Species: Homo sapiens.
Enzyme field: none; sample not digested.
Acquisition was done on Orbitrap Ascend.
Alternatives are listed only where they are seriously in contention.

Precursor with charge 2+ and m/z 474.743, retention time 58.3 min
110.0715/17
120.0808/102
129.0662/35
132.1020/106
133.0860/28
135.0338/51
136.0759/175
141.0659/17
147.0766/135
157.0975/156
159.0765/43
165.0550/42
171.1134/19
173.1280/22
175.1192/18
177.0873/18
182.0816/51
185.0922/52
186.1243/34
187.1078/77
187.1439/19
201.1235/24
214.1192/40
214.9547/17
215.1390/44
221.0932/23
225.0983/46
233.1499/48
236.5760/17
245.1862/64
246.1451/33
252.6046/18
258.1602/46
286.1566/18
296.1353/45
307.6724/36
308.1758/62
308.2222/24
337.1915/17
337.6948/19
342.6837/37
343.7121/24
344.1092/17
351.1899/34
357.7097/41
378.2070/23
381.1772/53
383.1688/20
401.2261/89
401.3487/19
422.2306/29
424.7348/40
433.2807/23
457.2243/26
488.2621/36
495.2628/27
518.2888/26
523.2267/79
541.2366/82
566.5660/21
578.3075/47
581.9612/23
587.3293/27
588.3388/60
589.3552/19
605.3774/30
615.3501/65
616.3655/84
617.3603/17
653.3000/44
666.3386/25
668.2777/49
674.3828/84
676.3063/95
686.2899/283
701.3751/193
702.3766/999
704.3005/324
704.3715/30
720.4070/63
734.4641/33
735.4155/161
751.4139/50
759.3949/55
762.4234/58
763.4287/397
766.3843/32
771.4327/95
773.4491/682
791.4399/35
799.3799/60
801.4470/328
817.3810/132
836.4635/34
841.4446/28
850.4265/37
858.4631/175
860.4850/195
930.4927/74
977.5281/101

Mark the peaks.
{"132.1020": "y1 +I", "245.1862": "y2 +L", "225.0983": "b2 +SH", "296.1353": "b3 +A", "383.1688": "b4 +S", "541.2366": "b6 +GT", "704.3005": "b7 +Y", "817.3810": "b8 +L", "523.2267": "b6-18", "686.2899": "b7-18", "799.3799": "b8-18", "676.3063": "a7", "110.0715": "imm(H)", "136.0759": "imm(Y)"}

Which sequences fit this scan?
- SHASGTYLI | 99%
Probably mixed in: SPFRVNVGA (2+), giving y2 147.0766, b2 185.0922, y3 246.1451, b4 488.2621, b5 587.3293, b6 701.3751, y7 762.4234